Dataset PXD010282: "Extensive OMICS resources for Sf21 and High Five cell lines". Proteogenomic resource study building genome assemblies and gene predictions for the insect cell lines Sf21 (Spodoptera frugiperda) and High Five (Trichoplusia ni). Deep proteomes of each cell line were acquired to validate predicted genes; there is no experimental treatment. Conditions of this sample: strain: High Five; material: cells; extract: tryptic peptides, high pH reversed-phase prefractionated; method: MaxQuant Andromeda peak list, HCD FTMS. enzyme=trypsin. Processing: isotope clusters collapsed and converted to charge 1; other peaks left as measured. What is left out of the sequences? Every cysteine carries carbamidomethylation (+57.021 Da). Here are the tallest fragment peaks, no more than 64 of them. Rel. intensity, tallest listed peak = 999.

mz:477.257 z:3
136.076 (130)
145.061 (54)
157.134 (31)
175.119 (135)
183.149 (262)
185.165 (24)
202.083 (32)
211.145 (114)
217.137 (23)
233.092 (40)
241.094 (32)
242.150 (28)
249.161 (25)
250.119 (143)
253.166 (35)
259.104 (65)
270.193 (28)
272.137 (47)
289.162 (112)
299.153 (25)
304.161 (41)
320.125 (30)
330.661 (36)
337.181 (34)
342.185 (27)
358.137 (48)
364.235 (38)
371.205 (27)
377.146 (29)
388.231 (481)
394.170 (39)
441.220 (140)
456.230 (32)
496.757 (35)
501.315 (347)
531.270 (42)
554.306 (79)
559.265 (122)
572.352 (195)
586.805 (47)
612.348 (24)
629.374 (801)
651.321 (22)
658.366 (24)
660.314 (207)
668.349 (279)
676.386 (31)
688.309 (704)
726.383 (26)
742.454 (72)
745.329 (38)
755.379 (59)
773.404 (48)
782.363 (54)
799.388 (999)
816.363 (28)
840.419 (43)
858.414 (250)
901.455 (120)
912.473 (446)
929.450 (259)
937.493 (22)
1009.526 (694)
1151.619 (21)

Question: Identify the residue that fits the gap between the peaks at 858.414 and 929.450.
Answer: Between the peaks lies a gap of 71.036, matching alanine (A), for which the residue mass is 71.037.

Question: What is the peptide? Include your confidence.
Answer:
* LRECELGAIVNR | secure

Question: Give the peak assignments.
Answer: 175.12 y1, 289.16 y2, 388.23 y3, 501.32 y4, 572.35 y5, 629.37 y6, 742.45 y7, 270.19 b2, 559.27 b4, 688.31 b5, 858.41 b7, 929.45 b8, 272.14 y2-NH3, 371.21 y3-NH3, 612.35 y6-NH3, 253.17 b2-NH3, 531.27 a4, 660.31 a5, 901.46 a8, 242.15 LGA internal